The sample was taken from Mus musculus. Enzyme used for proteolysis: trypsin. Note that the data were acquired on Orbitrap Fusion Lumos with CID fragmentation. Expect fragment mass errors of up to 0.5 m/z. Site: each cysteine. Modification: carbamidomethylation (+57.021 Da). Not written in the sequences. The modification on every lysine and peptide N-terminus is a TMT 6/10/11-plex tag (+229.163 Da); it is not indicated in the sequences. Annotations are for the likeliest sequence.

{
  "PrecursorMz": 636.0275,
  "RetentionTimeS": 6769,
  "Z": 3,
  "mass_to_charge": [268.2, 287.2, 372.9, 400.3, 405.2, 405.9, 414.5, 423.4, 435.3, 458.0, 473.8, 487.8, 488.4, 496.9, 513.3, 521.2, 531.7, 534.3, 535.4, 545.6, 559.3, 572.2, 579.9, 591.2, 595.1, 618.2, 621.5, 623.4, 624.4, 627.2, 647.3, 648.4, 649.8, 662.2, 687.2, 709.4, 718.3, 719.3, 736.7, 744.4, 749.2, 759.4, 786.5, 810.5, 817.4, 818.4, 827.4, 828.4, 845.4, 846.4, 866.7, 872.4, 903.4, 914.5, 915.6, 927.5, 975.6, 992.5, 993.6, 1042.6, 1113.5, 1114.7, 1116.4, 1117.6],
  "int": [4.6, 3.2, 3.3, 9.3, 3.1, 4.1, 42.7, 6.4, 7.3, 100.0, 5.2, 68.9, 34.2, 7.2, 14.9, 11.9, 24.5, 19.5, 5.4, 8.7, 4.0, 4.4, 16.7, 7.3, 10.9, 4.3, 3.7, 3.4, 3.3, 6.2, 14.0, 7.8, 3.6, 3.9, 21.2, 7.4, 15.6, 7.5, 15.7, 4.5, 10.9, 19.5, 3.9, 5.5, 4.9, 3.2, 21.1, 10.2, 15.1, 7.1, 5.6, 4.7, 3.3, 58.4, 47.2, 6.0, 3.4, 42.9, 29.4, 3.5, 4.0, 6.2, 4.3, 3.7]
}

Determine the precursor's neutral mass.
From (m/z − 1.00728) × 3 we get 1905.061 Da.

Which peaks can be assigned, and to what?
- 435.3: y3
- 534.3: y4
- 647.3: y5
- 718.3: y6
- 914.5: y8
- 458.0: y8(2+)
- 531.7: y9(2+)
- 559.3: b3
- 744.4: b5
- 845.4: b6
- 992.5: b7
- 496.9: b7(2+)
- 545.6: b8(2+)
- 595.1: b9(2+)
- 687.2: b11(2+)
- 736.7: b12(2+)
- 827.4: b6-H2O
- 487.8: b7-H2O(2+)
- 535.4: y4 iso1
- 648.4: y5 iso1
- 719.3: y6 iso1
- 846.4: b6 iso1
- 993.6: b7 iso1

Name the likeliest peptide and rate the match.
ETVNATFPVAIVM(+15.99)LR (99%)

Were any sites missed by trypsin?
It has none.